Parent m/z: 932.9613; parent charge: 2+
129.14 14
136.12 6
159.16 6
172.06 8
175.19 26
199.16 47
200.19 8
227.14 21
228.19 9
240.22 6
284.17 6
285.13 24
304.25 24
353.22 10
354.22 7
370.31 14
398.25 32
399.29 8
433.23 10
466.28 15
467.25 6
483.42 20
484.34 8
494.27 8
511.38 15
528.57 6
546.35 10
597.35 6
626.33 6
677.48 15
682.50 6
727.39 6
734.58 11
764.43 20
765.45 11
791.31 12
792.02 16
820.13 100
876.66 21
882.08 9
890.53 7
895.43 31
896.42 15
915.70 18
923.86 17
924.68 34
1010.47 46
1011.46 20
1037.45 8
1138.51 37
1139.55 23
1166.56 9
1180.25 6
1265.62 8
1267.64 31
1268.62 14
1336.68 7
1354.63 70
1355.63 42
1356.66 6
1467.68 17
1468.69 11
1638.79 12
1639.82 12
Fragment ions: y1+ = 175.19, a2+ = 199.16, b2+ = 227.14, b3+ = 284.17, y2+ = 304.25, a4+ = 370.31, b4+ = 398.25, b4+ isotope = 399.29, y3+ = 433.23, a5+ = 483.42, b5-NH3+ = 494.27, b5+ = 511.38, y4+ = 546.35, y5+ = 677.48, b7+ = 727.39, y12++ = 734.58, y6+ = 764.43, y6+ isotope = 765.45, y13++ = 791.31, y14++ = 820.13, y15++ = 876.66, y7+ = 895.43, y7+ isotope = 896.42, precursor-H2O++ = 923.86, y8+ = 1010.47, y8+ isotope = 1011.46, y9+ = 1138.51, y9+ isotope = 1139.55, y10+ = 1267.64, y10+ isotope = 1268.62, y11-H2O+ = 1336.68, y11+ = 1354.63, y11+ isotope = 1355.63, y12+ = 1467.68, y12+ isotope = 1468.69, y14+ = 1638.79, y14+ isotope = 1639.82
Top hit: LIGNLSEKDMSMLEER
Chance of being right: 0.99
Other contenders: none
Calculated mass: 1863.9070 Da
Precursor mass error: +0.5 ppm
Explained intensity: 76%
Protein: Cytoskeleton-associated protein 5 (CKAP5, Q14008)
Precursor neutral mass: 1863.908 Da

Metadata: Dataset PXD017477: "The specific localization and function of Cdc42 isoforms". Sample organism: Homo sapiens. Sample details: strain: HEK; material: cell lysate; extract: GFP-Trap immunoprecipitation, on-bead trypsin/LysC digest; time: 2 days after transfection. The peptides come from proteins digested with trypsin. MS2 spectra: HCD, acquired on Orbitrap Fusion. Low-resolution MS/MS; allow 0.5 m/z on fragment masses.